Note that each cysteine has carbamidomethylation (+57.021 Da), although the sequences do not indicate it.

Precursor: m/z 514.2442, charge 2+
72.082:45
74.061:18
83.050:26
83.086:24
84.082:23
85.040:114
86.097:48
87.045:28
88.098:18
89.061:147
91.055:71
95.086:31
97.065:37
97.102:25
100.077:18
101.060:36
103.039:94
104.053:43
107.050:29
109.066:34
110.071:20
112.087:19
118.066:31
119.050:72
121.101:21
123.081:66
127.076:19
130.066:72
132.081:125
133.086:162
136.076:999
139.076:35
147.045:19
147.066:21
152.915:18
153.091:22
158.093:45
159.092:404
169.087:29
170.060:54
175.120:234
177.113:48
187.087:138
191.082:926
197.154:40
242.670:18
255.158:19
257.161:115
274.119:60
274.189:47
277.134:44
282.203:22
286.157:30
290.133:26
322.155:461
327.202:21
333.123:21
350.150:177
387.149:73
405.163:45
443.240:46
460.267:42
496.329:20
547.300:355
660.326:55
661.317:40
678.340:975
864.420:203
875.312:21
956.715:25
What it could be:
1. YWMSWVR [confident, 99%]
Elemental formula: C50H66N12O10S; Calculated monoisotopic mass: 1026.4746 Da; Error: -0.7 ppm; Intensity explained: 60%; Backbone bonds with an ion: 6 of 6; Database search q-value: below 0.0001; From protein: Immunoglobulin heavy variable 3-7 (IGHV3-7, P01780); Protein positions: 51-57; Protein's organism: Homo sapiens; Neutral mass: 1026.474 Da
Assigned peaks: V immonium at 72.082, M immonium at 104.053, R-17 immonium at 112.087, Y immonium at 136.076, y_1-17 at 158.093, W immonium at 159.092, y_1 at 175.120, y_2-17 at 257.161, internal-SW at 274.119, y_2 at 274.189, internal-WV at 286.157, a_2 at 322.155, b_2 at 350.150, internal-WMS-18 at 387.149, internal-WMS at 405.163, y_3-17 at 443.240, y_3 at 460.267, y_4 at 547.300, y_5-18 at 660.326, y_5-17 at 661.317, y_5 at 678.340, y_6 at 864.420

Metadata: The digestion used trypsin. Spectra were acquired by HCD fragmentation; the instrument was Q Exactive HF.